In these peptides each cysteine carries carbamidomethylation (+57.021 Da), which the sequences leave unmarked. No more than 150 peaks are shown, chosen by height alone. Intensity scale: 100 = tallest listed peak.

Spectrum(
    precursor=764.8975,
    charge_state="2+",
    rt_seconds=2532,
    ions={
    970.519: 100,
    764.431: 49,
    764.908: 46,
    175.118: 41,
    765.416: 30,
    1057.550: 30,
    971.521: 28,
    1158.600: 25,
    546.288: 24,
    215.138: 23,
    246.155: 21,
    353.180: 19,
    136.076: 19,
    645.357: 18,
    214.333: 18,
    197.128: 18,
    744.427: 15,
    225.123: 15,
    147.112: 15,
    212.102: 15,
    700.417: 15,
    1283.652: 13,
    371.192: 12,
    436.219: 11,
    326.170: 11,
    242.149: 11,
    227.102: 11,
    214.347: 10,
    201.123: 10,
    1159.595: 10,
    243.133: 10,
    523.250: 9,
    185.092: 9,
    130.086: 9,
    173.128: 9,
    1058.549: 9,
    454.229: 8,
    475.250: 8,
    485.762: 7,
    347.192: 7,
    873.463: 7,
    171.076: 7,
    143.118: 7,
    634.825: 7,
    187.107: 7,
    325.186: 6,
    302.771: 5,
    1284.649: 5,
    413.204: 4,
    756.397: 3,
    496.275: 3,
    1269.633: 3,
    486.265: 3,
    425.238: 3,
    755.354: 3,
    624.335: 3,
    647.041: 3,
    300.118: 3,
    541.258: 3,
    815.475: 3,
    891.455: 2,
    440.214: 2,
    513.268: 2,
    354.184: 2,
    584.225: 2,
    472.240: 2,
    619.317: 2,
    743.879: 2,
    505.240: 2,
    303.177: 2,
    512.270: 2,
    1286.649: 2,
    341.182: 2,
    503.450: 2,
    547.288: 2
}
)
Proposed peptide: ELQTSPEVVAQAEK
Confidence in the match: 99%
Chemical formula: C65H109N17O25
Explained intensity: 54%
Bonds covered: 11 of 13
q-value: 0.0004
Order not fixed by the main ion series: E1-L2, A12-E13
Peak labels: 130.09 y1-NH3, 147.11 y1, 185.09 internal SP, 215.14 a2, 225.12 b2-H2O, 227.10 internal PE, 242.15 internal LQ, 243.13 b2, 326.17 internal PEV, 347.19 y3, 353.18 b3-H2O, 354.18 b3-H2O 13C, 371.19 b3, 413.20 internal SPEV, 425.24 internal PEVV, 454.23 b4-H2O, 472.24 b4, 475.25 y4, 485.76 y9(2+), 486.27 y9(2+) 13C, 496.28 internal PEVVA, 541.26 b5-H2O, 546.29 y5, 547.29 y5 13C, 624.34 internal PEVVAQ, 634.83 y12-H2O(2+), 645.36 y6, 744.43 y7, 873.46 y8, 970.52 y9, 971.52 y9 13C, 1057.55 y10, 1058.55 y10 13C, 1158.60 y11, 1159.60 y11 13C, 1269.63 y12-NH3, 1286.65 y12

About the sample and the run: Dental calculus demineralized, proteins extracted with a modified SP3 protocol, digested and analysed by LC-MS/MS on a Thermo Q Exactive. Sample conditions: organism: Homo sapiens (ancient); material: dental calculus; extract: demineralized, SP3 protein extraction. Digest: trypsin. Instrument for these spectra: Q Exactive.